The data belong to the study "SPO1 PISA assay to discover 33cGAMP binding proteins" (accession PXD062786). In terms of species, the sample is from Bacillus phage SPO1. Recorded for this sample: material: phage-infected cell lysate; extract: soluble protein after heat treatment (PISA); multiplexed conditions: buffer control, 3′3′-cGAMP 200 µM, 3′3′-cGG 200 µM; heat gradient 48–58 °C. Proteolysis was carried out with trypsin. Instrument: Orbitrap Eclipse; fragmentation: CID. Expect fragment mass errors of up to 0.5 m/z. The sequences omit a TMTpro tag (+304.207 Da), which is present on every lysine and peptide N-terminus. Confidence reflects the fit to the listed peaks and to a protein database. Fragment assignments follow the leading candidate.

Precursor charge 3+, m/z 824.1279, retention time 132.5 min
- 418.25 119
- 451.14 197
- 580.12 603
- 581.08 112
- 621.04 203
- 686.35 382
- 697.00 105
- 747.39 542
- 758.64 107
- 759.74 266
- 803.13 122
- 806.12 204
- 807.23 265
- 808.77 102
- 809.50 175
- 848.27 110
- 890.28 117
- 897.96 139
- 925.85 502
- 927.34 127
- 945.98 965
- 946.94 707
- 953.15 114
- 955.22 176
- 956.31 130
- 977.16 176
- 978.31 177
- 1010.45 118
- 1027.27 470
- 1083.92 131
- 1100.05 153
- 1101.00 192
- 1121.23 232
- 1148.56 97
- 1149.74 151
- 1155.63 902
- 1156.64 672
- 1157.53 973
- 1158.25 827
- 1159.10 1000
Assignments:
b1: 418.25
y1: 451.14
y2: 580.12
y2 13C: 581.08
y9 2+: 697.00
y10 2+: 747.39
b11 2+: 758.64
b12 2+: 807.23
b5: 848.27
y13 2+: 927.34
b14 2+: 945.98
y5: 955.22
y5 13C: 956.31
b6: 977.16
b15 2+: 1010.45
y15 2+: 1027.27
Peptide call: LSLTEETPAIRPYDEK
Chance of being right: 99%
Alternative assignments: -
Error: +0.3 ppm
Bonds covered: 9 of 15
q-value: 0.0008
Observed mass: 2469.362 Da